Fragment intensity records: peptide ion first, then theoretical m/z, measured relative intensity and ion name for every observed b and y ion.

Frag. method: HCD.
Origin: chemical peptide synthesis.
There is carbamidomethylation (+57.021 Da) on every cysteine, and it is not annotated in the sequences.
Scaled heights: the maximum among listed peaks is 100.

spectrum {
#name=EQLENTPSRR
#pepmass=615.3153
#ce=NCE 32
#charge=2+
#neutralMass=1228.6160
#Product m/z	norm. int.	Ion
175.119	81	y1
258.108	58	b2
365.701	67	y6++
371.193	18	b3
430.223	15	y7++
486.765	19	y8++
515.305	36	y4
550.794	100	y9++
730.395	23	y6
859.438	16	y7
1055.512	36	b9
}

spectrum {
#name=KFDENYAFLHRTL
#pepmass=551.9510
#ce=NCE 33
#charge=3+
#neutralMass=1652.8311
#Product m/z	norm. int.	Ion
132.102	6	y1
263.658	30	y4++
276.171	6	b2
317.645	1	b5++
320.200	15	y5++
389.251	27	y3
391.198	5	b3
393.735	12	y6++
399.177	2	b6++
429.253	6	y7++
434.695	2	b7++
510.785	4	y8++
520.240	5	b4
526.310	100	y4
567.806	4	y9++
632.328	6	y10++
633.301	2	b10++
634.283	29	b5
639.394	61	y5
689.841	12	y11++
763.375	15	y12++
786.462	69	y6
797.346	22	b6
857.499	28	y7
868.384	15	b7
1015.452	7	b8
1020.562	5	y8
1128.536	1	b9
1134.605	2	y9
}

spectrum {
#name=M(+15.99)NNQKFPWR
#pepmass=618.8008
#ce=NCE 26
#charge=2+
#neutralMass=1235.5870
#Product m/z	norm. int.	Ion
175.119	14	y1
262.086	13	b2
361.198	6	y2
376.129	10	b3
458.251	100	y3
488.262	9	y7++
504.187	15	b4
545.283	9	y8++
605.319	64	y4
632.282	7	b5
733.414	24	y5
779.350	30	b6
861.473	15	y6
975.516	14	y7
1062.483	4	b8
1089.559	3	y8
}

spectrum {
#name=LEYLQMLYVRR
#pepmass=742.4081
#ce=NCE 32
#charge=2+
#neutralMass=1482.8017
#Product m/z	norm. int.	Ion
175.119	48	y1
243.134	59	b2
406.197	42	b3
419.242	2	y6++
430.288	3	y3
483.271	8	y7++
519.281	6	b4
539.813	15	y8++
593.352	9	y4
621.345	100	y9++
647.340	3	b5
685.866	21	y10++
706.436	7	y5
778.380	3	b6
837.476	14	y6
965.535	18	y7
1078.619	6	y8
1241.682	6	y9
1309.697	17	b10
}

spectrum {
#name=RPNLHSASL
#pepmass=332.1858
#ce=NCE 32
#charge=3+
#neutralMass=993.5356
#Product m/z	norm. int.	Ion
110.071	100	imm. H
132.102	28	y1
219.134	4	y2
254.161	7	b2
309.677	66	b5++
353.193	61	b6++
368.204	18	b3
388.712	8	b7++
432.228	4	b8++
481.288	79	b4
618.347	23	b5
}

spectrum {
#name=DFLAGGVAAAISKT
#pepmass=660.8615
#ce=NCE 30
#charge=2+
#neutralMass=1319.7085
#Product m/z	norm. int.	Ion
120.066	10	y1
248.160	9	y2
263.103	100	b2
335.193	20	y3
376.187	51	b3
447.224	10	b4
448.277	9	y4
519.314	12	y5
561.267	8	b6
590.351	10	y6
661.388	44	y7
760.456	6	y8
802.409	6	b9
817.478	13	y9
874.499	67	y10
945.536	62	y11
1058.620	14	y12
}

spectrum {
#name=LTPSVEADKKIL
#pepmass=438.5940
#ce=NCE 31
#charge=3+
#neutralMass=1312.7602
#Product m/z	norm. int.	Ion
132.102	10	y1
187.144	100	y3++
215.139	65	b2
245.186	19	y2
308.705	4	y5++
344.224	5	y6++
373.281	9	y3
408.745	7	y7++
458.279	13	y8++
501.376	14	y4
501.795	38	y9++
535.298	6	b10++
550.322	95	y10++
591.840	5	b11++
600.845	19	y11++
616.403	13	y5
687.440	14	y6
816.483	20	y7
915.551	9	y8
1002.583	14	y9
}

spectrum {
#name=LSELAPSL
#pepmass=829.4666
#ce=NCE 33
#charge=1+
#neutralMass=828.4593
#Product m/z	norm. int.	Ion
201.123	9	b2
219.134	13	y2
316.187	100	y3
330.166	50	b3
387.224	17	y4
443.250	12	b4
514.287	8	b5
}

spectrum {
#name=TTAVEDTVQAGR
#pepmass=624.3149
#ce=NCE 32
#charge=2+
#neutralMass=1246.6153
#Product m/z	norm. int.	Ion
203.103	20	b2
232.140	7	y2
274.140	29	b3
303.178	11	y3
373.208	8	b4
431.236	17	y4
438.215	1	y8++
502.251	1	b5
530.305	13	y5
631.352	29	y6
746.379	48	y7
875.422	100	y8
974.490	42	y9
1045.527	48	y10
1146.575	1	y11
}

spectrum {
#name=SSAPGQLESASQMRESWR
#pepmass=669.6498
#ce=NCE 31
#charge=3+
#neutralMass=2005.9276
#Product m/z	norm. int.	Ion
175.071	6	b2
175.119	10	y1
246.108	2	b3
343.161	1	b4
361.198	2	y2
448.230	3	y3
540.256	3	y8++
575.775	6	y9++
577.273	2	y4
619.291	30	y10++
641.325	2	b7
683.812	46	y11++
740.354	52	y12++
804.383	24	y13++
832.894	69	y14++
857.400	1	b9
881.420	100	y15++
916.939	9	y16++
}